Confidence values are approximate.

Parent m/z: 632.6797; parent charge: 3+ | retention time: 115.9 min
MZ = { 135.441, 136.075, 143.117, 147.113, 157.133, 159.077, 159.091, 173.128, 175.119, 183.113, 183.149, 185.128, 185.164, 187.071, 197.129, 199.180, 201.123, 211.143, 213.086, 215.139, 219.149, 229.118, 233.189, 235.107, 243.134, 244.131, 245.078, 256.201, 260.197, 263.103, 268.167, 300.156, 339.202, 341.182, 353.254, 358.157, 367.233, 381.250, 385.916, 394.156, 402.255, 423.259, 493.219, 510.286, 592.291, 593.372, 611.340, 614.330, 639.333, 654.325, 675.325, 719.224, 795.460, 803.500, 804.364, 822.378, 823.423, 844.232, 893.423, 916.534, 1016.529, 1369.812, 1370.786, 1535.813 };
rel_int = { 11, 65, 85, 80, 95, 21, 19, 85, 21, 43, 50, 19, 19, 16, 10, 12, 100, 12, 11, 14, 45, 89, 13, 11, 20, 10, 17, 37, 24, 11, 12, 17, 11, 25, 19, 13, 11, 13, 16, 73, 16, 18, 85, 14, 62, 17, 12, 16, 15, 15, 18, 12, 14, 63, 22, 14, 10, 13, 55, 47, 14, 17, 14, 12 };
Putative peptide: C[+39.9949]LHVVTEAVTPLGIYLK [medium]
Neutral mass: 1895.017 Da
Fragment matches: immonium Y at 136.075, y1+ at 147.113, y2+ at 260.197, internal PLG at 268.167, internal EAV at 300.156, internal PLGI at 381.250, b3+ at 394.156, y7++ at 402.255, y3+ at 423.259, b4+ at 493.219, b5+ at 592.291, y5+ at 593.372, b6-H2O+ at 675.325, y7+ at 803.500, b7-H2O+ at 804.364, b7+ at 822.378, b8+ at 893.423

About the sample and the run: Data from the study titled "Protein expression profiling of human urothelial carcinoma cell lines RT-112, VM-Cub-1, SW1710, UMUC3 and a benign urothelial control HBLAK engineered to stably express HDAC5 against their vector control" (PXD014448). The analysed material came from Homo sapiens. Recorded for this sample: strain: SW1710; material: cultured cells; genotype: empty vector control; health: urothelial carcinoma; medium: DMEM GlutaMAX with 10% fetal calf serum. The peptides result from digestion with trypsin. Which instrument and fragmentation? Q Exactive and HCD.